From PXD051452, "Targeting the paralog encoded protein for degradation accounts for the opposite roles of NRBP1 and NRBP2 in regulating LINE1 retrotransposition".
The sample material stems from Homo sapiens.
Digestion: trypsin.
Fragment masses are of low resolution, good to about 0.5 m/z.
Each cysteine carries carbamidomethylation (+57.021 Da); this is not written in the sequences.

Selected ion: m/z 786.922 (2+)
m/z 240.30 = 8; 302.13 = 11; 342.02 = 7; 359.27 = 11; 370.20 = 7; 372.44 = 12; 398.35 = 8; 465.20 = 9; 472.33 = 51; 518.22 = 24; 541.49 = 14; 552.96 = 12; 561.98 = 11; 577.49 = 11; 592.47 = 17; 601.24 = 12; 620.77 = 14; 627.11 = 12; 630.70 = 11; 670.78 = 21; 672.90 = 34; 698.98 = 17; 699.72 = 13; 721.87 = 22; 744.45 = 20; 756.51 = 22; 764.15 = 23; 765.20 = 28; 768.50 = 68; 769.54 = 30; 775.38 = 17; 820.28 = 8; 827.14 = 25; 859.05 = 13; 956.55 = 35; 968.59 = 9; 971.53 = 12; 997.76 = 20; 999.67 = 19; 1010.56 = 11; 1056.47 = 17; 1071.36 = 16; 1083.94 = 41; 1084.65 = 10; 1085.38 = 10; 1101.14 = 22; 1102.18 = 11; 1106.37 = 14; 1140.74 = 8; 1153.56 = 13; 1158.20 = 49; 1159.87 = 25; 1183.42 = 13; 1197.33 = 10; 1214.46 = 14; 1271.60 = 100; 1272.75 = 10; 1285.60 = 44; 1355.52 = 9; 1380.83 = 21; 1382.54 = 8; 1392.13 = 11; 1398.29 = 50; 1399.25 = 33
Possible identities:
* [Delta:H(2)C(2)]-QFLSDEQNILALR (0.75)
Labelled peaks: b(2) = 302.13 | y(3)-NH3 = 342.02 | y(3) = 359.27 | y(4) = 472.33 | y(7) = 827.14 | y(8) = 956.55 | y(9) = 1071.36 | b(9) = 1101.14 | b(9) M+1 = 1102.18 | y(10) = 1158.20 | b(10)-NH3 = 1197.33 | b(10) = 1214.46 | y(11) = 1271.60 | y(11) M+1 = 1272.75 | b(11) = 1285.60 | b(12) = 1398.29 | b(12) M+1 = 1399.25